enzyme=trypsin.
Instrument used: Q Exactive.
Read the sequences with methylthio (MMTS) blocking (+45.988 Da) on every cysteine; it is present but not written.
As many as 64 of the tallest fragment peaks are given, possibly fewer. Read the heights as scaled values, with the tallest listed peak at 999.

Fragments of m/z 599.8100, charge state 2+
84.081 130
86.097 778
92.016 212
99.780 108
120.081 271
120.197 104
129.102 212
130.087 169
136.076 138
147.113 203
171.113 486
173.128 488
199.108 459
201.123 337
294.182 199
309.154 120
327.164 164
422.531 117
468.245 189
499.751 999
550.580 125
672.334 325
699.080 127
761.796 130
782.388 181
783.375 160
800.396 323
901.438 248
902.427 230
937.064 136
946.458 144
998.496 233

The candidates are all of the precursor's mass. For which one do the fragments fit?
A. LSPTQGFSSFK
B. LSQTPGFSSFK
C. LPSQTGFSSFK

Answer: A
Per candidate, the matched b and y ions number 9 for A, 7 for B and 5 for C.

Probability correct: 0.99
Ion assignments: y9^2+ = 499.751; imm. L/I = 86.097; a2 = 173.128; internal PT-CO = 171.113; internal PT = 199.108; b2 = 201.123; y6 = 672.334; y7 = 800.396; imm. F = 120.081; y8 = 901.438; y9 = 998.496; y1-H2O = 129.102; y1 = 147.113; y2 = 294.182; y4 = 468.245; y7-H2O = 782.388; y1-NH3 = 130.087; internal PTQ = 327.164; imm. K-NH3 = 84.081; internal PTQ-H2O = 309.154